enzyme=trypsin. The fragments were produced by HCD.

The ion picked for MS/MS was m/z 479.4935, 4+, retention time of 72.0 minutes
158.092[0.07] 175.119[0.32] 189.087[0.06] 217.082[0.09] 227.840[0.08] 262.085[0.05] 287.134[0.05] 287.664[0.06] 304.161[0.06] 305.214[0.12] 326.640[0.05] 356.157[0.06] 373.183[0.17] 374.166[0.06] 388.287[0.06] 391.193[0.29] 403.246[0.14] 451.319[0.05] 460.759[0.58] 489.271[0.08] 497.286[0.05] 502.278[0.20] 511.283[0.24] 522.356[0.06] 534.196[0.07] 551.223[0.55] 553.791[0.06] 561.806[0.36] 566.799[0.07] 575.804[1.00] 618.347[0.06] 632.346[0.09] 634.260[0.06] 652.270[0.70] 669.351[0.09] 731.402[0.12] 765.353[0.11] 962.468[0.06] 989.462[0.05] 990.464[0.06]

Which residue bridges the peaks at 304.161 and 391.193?
Delta = 87.032; match: serine (S) (residue mass 87.032).

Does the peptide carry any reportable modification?
Yes, the peptide has a TMTpro tag on K4 and carbamidomethylation on C10.

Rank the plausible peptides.
RTDK[TMTpro]DTEITC[Carbamidomethyl]SER (high, 99%)

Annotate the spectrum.
y1-NH3 = 158.09, y1 = 175.12, int TD-CO = 189.09, int TD = 217.08, int TC[Carbamidomethyl] = 262.09, y2-NH3 = 287.13, y2 = 304.16, cleaved tag = 305.21, y5^2 = 326.64, b3-NH3 = 356.16, b3 = 373.18, y3-NH3 = 374.17, y3 = 391.19, b4^2 = 403.25, b5^2 = 460.76, b6-H2O^2 = 502.28, b6^2 = 511.28, y4-NH3 = 534.20, y4 = 551.22, b7-H2O^2 = 566.80, b7^2 = 575.80, b8^2 = 632.35, y5-H2O = 634.26, y5 = 652.27, y6 = 765.35

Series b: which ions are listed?
b3, b4, b5, b6, b7 and b8.